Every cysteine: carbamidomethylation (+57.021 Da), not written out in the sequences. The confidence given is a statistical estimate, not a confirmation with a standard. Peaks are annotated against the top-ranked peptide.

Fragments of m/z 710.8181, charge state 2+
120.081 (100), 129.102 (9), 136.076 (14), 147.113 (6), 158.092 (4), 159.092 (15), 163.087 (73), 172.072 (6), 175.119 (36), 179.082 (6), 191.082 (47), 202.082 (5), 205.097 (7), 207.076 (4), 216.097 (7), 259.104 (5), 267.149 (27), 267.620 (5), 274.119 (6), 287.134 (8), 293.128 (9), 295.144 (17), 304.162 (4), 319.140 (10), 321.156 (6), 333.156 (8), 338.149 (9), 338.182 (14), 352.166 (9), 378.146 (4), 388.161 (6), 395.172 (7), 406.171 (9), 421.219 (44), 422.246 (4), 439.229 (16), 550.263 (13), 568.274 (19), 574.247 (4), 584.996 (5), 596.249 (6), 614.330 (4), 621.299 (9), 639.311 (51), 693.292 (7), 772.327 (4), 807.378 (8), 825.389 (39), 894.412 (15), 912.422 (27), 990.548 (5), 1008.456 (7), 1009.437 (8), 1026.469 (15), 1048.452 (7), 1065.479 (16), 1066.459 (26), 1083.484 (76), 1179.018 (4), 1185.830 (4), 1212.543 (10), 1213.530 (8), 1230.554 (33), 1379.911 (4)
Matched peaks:
* 120.081 = imm. F
* 136.076 = imm. Y
* 158.092 = y1-NH3
* 159.092 = imm. W
* 163.087 = a1
* 172.072 = internal GN
* 175.119 = y1
* 191.082 = b1
* 202.082 = internal NS
* 205.097 = internal FG
* 259.104 = internal GNS
* 274.119 = internal SW
* 319.140 = internal FGN
* 321.156 = y2-NH3
* 338.149 = b2
* 338.182 = y2
* 388.161 = internal NSW
* 395.172 = b3
* 406.171 = internal FGNS
* 421.219 = y3-H2O
* 439.229 = y3
* 550.263 = y4-H2O
* 568.274 = y4
* 596.249 = b5
* 621.299 = y5-H2O
* 639.311 = y5
* 807.378 = y6-H2O
* 825.389 = y6
* 894.412 = y7-H2O
* 912.422 = y7
* 1008.456 = y8-H2O
* 1009.437 = y8-NH3
* 1026.469 = y8
* 1065.479 = y9-H2O
* 1066.459 = y9-NH3
* 1083.484 = y9
* 1212.543 = y10-H2O
* 1213.530 = y10-NH3
* 1230.554 = y10
Interpretation: (carb)-FFGNSWAETYR (very high, 99%)
Mods: carbamylation on the N-terminus
Share of listed intensity explained: 83%
Bonds covered: 10 of 10
Source protein: Aflatoxin B1 aldehyde reductase member 2 (AKR7A2, O43488)
Protein's organism: Homo sapiens
Measured neutral mass: 1419.622 Da

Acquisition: Taxon: Homo sapiens. Sample conditions: clinical group: histologically normal; time: adult; material: CD4+ T cells; extract: basic reversed-phase peptide fractionation; method: basic reversed-phase fractionation, LTQ Orbitrap Elite; fraction: 14. Protease used: trypsin. Fragment ions were generated by HCD.